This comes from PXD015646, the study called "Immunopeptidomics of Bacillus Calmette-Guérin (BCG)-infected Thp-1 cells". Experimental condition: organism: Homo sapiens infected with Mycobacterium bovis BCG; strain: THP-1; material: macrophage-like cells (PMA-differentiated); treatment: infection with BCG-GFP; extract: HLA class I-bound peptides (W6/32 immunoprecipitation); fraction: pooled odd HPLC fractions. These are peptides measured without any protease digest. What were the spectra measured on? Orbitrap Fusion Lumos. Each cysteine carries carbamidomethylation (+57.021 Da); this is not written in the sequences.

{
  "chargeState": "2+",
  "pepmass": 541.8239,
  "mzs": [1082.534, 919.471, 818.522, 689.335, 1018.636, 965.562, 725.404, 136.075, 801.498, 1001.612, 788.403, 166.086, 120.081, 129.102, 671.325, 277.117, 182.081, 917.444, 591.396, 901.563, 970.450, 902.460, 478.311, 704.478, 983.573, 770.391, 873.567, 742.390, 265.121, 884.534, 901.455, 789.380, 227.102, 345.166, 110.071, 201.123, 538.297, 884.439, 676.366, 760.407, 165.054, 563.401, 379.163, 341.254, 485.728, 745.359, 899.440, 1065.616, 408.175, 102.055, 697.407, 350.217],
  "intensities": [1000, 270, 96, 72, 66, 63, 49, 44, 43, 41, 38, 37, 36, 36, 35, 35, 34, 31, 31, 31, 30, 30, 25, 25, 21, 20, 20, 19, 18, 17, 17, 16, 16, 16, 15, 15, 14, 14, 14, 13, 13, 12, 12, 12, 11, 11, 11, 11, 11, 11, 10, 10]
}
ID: KLVHILNM(+15.99)V
Confidence: high
Mods: oxidation on M8; Mass error: +1.3 ppm; Intensity explained: 16%; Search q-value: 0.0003; Protein match: Inhibitor of nuclear factor kappa-B kinase subunit beta (IKBKB, O14920); Position in protein: 310-318; Neutral mass: 1081.633 Da; Order taken from the database: K1-V3
Matched peaks:
mz,ion
110.071,immonium H
201.123,y2-CH4SO
265.121,y2
341.254,b3
379.163,y3
478.311,b4
563.401,a5
591.396,b5
704.478,b6
742.390,y6
801.498,b7-NH3
818.522,b7
901.563,b8-CH4SO
965.562,b8